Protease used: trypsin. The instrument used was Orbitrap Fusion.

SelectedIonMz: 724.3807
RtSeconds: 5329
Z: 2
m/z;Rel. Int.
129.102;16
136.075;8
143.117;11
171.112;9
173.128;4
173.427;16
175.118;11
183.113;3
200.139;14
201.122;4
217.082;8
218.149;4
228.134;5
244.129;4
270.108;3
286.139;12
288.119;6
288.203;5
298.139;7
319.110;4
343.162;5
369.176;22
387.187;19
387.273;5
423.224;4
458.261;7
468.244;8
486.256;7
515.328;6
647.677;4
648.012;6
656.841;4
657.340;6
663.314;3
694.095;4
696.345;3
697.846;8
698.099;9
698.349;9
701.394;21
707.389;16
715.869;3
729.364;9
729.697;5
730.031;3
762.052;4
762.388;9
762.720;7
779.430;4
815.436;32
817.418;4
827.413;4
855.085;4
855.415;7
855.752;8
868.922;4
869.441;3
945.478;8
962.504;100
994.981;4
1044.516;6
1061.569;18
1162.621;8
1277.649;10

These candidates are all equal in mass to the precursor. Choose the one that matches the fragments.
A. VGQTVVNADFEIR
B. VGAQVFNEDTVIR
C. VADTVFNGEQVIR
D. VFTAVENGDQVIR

C
Matched b and y ions: 2 for A, 4 for B, 14 for C and 4 for D.

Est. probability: 99%
Peak assignments: y1 (175.12) | y2 (288.20) | y3 (387.27) | y4 (515.33) | y6 (701.39) | y7 (815.44) | y8 (962.50) | y9 (1061.57) | y10 (1162.62) | y11 (1277.65) | b2 (171.11) | b3 (286.14) | b4 (387.19) | b5 (486.26) | y8-NH3 (945.48) | b4-H2O (369.18) | b5-H2O (468.24) | b7-H2O (729.36) | a2 (143.12) | a5 (458.26) | prec-NH3++ (715.87) | internal TV-CO (173.13) | internal TV-H2O (183.11) | internal QV-CO (200.14) | internal TV (201.12) | internal DT (217.08) | internal QV (228.13) | internal ADT-H2O (270.11) | internal ADT (288.12)